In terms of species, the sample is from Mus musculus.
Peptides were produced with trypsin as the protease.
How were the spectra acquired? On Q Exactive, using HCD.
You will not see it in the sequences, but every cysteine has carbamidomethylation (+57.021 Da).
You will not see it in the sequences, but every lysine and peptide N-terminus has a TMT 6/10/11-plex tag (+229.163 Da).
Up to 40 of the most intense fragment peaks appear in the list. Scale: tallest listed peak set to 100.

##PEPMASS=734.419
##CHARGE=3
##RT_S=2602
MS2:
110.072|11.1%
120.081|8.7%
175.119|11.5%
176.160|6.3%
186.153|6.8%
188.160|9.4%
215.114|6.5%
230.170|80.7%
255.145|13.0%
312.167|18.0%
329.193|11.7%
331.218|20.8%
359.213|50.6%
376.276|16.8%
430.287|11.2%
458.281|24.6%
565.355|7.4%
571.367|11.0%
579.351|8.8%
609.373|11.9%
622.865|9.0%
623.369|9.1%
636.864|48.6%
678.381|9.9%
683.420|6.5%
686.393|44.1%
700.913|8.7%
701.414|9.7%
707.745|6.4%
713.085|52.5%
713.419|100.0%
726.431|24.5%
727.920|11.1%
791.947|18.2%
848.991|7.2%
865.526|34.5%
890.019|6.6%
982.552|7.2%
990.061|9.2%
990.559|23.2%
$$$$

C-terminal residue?
Arginine (R)

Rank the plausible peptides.
EVLDKNDM[Oxidation]VQLLGPR
Confidence in the match: firm, 99%

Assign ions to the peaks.
175.119,y1
230.170,whole tag
255.145,y2-NH3
312.167,y3-NH3
329.193,y3
331.218,a1
359.213,b1
430.287,a2
458.281,b2
571.367,b3
579.351,b6++
636.864,b7++
683.420,y6
686.393,b4
713.085,precursor-CH4SO+++
713.419,precursor-CH4SO+++ 13C
865.526,y8-CH4SO

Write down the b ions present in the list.
b1, b2, b3, b4, b6 and b7.

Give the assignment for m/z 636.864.
What appears at m/z 636.864 is b7++, namely the first 7 residues (EVLDKND), charge 2+.

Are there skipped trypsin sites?
1, C-terminal to K5.

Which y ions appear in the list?
y1, y3 and y6.